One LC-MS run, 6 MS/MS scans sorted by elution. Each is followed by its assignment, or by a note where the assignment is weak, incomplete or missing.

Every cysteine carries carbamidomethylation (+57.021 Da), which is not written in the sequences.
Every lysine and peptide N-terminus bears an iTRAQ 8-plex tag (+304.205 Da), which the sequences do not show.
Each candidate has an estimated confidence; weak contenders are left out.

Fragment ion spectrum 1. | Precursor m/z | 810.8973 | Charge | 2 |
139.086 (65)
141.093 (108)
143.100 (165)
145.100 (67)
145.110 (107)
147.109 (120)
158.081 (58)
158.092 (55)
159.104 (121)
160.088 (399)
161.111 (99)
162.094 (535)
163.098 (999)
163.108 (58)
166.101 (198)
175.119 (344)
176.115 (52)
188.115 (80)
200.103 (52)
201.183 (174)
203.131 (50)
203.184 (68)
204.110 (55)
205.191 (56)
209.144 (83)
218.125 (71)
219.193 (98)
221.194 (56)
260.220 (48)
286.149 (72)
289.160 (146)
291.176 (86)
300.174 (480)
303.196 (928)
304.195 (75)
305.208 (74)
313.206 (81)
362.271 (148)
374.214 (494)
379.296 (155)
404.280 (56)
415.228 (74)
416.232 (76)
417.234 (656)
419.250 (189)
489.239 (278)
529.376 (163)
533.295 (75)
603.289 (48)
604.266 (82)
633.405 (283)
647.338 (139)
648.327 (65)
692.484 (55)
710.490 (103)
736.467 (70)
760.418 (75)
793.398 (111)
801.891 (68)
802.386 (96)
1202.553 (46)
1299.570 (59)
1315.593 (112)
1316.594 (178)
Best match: NNNIQQ[+0.9840]N[+0.9840]DAQR [0.55]; else NNNIQ[+0.9840]QN[+0.9840]DAQR [0.35]
The site of the modification is ambiguous.
Fragment annotation for the leading candidate: 175.119 -> y(1); 374.214 -> y(3); 489.239 -> y(4); 604.266 -> y(5); 1202.553 -> y(10); 419.250 -> b(1); 533.295 -> b(2); 647.338 -> b(3); 760.418 -> b(4); 158.092 -> y(1)-NH3; 286.149 -> y(2)-NH3; 801.891 -> precursor-H2O²⁺; 802.386 -> precursor-NH3²⁺

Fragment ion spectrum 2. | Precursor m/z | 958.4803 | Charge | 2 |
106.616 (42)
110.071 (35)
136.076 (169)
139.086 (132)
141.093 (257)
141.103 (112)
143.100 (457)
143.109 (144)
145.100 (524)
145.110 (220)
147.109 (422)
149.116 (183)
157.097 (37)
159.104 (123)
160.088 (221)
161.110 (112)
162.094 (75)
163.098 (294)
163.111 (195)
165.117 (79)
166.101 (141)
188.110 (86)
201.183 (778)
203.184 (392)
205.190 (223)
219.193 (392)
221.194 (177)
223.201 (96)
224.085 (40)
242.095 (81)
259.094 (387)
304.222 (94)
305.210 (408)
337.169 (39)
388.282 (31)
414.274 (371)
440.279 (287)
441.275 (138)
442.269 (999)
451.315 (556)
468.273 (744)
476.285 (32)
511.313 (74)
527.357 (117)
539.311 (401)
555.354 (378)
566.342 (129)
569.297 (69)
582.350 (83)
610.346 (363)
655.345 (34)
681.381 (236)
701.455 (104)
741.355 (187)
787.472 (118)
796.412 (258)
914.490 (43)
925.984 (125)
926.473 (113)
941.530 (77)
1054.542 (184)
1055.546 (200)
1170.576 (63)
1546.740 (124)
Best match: YAAAN[+0.9840]GM[+15.9949]GYQDK picked at isotope +2 [0.90]
Calculated mass: 1912.9450 Da
Fragment annotation: 451.315 -> y(1); 566.342 -> y(2); 914.490 -> y(5); 468.273 -> b(1); 539.311 -> b(2); 610.346 -> b(3); 681.381 -> b(4); 796.412 -> b(5); 1054.542 -> y(7)-CH4SO; 440.279 -> a(1); 511.313 -> a(2); 582.350 -> a(3); 136.076 -> imm. Y; 305.210 -> tag ion; 1055.546 -> y(7)-CH4SO isotope

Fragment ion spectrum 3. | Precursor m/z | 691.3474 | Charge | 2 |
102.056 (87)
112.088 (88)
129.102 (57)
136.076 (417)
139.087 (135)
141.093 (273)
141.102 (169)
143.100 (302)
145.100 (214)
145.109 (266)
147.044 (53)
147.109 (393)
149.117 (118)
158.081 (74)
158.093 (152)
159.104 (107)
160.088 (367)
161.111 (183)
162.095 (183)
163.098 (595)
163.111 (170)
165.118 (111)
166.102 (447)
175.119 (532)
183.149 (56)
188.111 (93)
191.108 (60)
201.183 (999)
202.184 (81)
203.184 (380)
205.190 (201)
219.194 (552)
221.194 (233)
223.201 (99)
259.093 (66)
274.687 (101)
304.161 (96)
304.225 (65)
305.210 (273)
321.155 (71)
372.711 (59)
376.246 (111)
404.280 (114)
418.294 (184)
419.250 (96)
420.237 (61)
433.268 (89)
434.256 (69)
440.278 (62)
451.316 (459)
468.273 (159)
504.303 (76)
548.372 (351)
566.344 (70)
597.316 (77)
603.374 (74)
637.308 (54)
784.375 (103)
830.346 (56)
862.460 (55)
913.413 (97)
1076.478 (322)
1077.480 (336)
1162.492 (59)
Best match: YEFNNAYR picked at isotope +1 [0.65]
Fragment annotation: 175.119 -> y(1); 637.308 -> y(5); 784.375 -> y(6); 913.413 -> y(7); 468.273 -> b(1); 597.316 -> b(2); 158.093 -> y(1)-NH3; 321.155 -> y(2)-NH3; 440.278 -> a(1); 102.056 -> imm. E; 112.088 -> imm. R-NH3; 136.076 -> imm. Y; 305.210 -> tag ion

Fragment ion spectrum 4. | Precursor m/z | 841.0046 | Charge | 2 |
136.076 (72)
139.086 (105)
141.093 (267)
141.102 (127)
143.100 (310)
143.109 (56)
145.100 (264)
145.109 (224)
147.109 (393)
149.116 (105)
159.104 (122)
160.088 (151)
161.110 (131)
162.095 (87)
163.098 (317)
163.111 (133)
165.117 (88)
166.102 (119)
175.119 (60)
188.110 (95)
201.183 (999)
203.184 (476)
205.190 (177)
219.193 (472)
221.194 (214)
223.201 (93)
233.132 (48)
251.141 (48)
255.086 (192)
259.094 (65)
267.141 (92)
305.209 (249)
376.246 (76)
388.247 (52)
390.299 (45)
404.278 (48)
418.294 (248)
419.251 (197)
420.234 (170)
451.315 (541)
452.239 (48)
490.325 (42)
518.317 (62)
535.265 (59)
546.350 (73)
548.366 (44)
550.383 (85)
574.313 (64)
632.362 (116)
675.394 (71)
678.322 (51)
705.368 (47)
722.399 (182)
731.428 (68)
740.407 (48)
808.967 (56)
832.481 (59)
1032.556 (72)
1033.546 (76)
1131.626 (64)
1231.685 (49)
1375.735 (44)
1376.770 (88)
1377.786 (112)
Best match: NVNVTAEVVK [0.90]
Calculated mass: 1680.0031 Da
Error: -5.1 ppm
Fragment annotation: 451.315 -> y(1); 550.383 -> y(2); 419.251 -> b(1); 518.317 -> b(2); 632.362 -> b(3); 731.428 -> b(4); 832.481 -> b(5); 1032.556 -> b(7); 1131.626 -> b(8); 490.325 -> a(2); 305.209 -> tag ion

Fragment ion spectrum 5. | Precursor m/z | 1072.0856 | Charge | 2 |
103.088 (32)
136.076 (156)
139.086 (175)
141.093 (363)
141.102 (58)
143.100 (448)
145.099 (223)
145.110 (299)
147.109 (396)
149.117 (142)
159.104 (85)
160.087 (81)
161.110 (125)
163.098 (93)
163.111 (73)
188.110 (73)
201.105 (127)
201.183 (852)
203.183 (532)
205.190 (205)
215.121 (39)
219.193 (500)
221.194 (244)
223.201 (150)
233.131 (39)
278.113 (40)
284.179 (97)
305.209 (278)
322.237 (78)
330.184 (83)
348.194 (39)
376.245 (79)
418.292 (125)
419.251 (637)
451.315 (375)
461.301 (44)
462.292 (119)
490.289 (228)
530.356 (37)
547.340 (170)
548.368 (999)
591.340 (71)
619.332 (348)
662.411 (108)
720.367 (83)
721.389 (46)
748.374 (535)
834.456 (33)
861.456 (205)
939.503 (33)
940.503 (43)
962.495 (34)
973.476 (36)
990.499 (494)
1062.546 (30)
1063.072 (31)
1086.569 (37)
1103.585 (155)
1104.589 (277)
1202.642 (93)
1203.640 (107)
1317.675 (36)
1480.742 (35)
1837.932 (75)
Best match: NAEEIEIVN[+0.9840]YNPK picked at isotope +1 [0.90]
Calculated mass: 2141.1466 Da
Fragment annotation: 451.315 -> y(1); 548.368 -> y(2); 662.411 -> y(3); 940.503 -> y(5); 419.251 -> b(1); 490.289 -> b(2); 619.332 -> b(3); 748.374 -> b(4); 861.456 -> b(5); 990.499 -> b(6); 1103.585 -> b(7); 1202.642 -> b(8); 1317.675 -> b(9); 1480.742 -> b(10); 530.356 -> y(2)-H2O; 973.476 -> b(6)-NH3; 462.292 -> a(2); 591.340 -> a(3); 136.076 -> imm. Y; 305.209 -> tag ion; 1104.589 -> b(7) isotope; 1203.640 -> b(8) isotope

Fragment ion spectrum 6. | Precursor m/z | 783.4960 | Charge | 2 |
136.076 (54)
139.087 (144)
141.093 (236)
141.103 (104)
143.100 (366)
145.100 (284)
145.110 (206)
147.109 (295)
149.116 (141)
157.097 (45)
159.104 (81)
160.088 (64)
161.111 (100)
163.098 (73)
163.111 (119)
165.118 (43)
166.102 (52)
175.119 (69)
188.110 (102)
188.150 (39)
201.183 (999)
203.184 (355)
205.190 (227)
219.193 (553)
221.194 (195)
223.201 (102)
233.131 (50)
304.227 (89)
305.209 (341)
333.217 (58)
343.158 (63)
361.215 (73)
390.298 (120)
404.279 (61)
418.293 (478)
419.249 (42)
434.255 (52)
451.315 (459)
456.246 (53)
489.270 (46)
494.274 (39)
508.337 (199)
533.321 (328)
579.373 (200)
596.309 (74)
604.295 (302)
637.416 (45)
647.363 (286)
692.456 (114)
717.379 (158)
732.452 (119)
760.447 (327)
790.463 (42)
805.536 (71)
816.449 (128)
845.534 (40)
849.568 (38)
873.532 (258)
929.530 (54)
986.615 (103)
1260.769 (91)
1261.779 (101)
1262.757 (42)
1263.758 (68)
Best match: IDNLLIAGK picked at isotope +1 [0.99]
Calculated mass: 1563.9810 Da
Fragment annotation: 451.315 -> y(1); 508.337 -> y(2); 579.373 -> y(3); 692.456 -> y(4); 805.536 -> y(5); 418.293 -> b(1); 533.321 -> b(2); 647.363 -> b(3); 760.447 -> b(4); 873.532 -> b(5); 986.615 -> b(6); 390.298 -> a(1); 732.452 -> a(4); 845.534 -> a(5); 343.158 -> internal DNL; 456.246 -> internal DNLL; 305.209 -> tag ion

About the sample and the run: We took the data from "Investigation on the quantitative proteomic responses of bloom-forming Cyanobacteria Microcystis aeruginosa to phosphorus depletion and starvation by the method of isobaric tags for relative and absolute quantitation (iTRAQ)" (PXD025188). Species: Microcystis aeruginosa. For digestion, trypsin was used. Measured on Q Exactive HF (HCD).